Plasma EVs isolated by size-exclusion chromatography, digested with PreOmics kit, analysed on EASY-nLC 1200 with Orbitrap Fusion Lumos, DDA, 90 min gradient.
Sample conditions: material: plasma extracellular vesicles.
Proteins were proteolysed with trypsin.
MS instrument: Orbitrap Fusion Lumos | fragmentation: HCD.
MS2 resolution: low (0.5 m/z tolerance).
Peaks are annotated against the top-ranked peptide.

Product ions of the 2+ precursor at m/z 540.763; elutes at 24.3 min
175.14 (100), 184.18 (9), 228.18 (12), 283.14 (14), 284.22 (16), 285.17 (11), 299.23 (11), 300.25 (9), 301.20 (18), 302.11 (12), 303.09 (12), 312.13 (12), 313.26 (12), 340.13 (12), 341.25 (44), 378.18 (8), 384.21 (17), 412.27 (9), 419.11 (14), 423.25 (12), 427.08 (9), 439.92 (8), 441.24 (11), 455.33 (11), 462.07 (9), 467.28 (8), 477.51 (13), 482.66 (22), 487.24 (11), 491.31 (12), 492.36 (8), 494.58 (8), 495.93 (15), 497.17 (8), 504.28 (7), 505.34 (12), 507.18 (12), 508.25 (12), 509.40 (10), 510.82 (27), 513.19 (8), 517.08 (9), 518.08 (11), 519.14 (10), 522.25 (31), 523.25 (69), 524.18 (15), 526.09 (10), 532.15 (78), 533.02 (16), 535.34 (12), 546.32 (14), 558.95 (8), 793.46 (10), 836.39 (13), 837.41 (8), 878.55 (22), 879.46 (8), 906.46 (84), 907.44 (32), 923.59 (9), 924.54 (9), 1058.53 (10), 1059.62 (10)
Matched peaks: 175.14 = y1+ +R, 312.13 = y2+ +H, 546.32 = y4+ +FS, 491.31 = y8++, 228.18 = b2+ +VQ, 384.21 = b4+ +GV, 535.34 = b5+ +E(na), 906.46 = b8+ +FSH, 836.39 = y7-NH3+, 532.15 = p-H2O++, 837.41 = y7-NH3+ isotope, 907.44 = b8+ isotope
Peptide call: VQGVEFSHR with a sodium ion in place of a proton (+21.982 Da) (unlocalised) 0.90